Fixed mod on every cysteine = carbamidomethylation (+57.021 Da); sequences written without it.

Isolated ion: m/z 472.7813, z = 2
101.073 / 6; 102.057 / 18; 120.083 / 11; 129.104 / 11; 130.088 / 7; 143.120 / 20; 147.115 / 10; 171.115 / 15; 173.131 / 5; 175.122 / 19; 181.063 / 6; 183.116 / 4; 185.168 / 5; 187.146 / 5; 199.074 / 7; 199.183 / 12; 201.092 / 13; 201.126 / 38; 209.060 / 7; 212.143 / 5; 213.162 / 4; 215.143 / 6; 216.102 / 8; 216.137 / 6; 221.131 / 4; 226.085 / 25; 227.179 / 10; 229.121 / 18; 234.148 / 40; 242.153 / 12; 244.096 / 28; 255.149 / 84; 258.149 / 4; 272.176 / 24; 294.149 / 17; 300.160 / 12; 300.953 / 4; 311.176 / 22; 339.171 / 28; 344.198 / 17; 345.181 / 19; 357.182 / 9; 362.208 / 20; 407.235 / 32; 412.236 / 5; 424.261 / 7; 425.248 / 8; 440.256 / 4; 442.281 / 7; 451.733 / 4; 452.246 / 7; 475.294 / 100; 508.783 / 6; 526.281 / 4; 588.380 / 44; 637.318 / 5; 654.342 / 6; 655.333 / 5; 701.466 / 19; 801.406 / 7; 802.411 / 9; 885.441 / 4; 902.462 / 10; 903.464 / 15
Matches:
* ENLILQSK [0.99]
PTMs: none
Molecular formula: C41H73N11O14
Calculated mass: 943.5338 Da
Mass error: +15.0 ppm
Intensity explained: 47%
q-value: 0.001
Neutral mass: 943.548 Da
Residues the ladder does not order: E1-N2
Explained peaks:
- y4, 475.294
- y5, 588.380
- y2, 234.148
- b2, 244.096
- b3-H2O, 339.171
- b2-H2O, 226.085
- y3, 362.208
- y3-NH3, 345.181
- y6, 701.466
- a1, 102.057
- y3-H2O, 344.198
- internal-LQ, 242.153
- internal-LI-CO, 199.183
- y1-H2O, 129.104
- y1, 147.115
- internal-LI, 227.179
- b3, 357.182
- a2, 216.102
- y1-NH3, 130.088
- y2-H2O, 216.137
- immonium Q, 101.073
Apparently also in the isolation window: VEAVLTFQNHQK (3+), giving b2 229.121, b3 300.160, y3 412.236, y4 526.281, y5 654.342, y6 801.406, y7 902.462

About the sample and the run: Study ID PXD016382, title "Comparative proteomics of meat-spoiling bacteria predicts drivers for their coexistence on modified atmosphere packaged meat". Recorded for this sample: material: bacterial cells; medium: meat simulation medium; time: exponential growth phase. Proteins were subjected to digestion with trypsin. Run on Q Exactive HF-X, fragmented with HCD.